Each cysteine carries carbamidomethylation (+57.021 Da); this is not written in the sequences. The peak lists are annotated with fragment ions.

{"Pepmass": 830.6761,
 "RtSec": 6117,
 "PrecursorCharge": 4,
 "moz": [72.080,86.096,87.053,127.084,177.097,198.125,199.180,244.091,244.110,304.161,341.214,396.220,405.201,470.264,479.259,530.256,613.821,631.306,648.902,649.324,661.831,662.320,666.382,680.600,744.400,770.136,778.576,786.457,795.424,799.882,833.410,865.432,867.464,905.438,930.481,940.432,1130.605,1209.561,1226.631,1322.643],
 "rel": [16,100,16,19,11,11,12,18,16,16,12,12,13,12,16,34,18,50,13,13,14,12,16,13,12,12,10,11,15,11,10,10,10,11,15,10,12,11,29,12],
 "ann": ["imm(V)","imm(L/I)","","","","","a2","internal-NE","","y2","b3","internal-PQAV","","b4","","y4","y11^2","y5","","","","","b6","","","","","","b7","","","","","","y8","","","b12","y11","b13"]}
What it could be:
1. LINEPVEGGEGNLLGQLSAAMPQAVTVTPEER | high
Modifications: none
Share of listed intensity explained: 58%
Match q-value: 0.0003
From protein: Ubiquitin receptor RAD23 (L484_008644, W9SB85)
Location: 345-376
Order taken from the database: L1-N3, P5-V6, G8-N12, L14-M21, P22-A24, V25-V27, P29-E30, E31-R32

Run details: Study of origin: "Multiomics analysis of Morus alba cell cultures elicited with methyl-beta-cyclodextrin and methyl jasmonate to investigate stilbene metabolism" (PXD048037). The sample is from Morus alba. The sample: material: suspension culture cells; extract: total protein, phenol extraction, tryptic digest. Enzymatic digestion was performed using trypsin. The measurements used 6550 iFunnel Q-TOF LC/MS as the mass spectrometer and CID for fragmentation.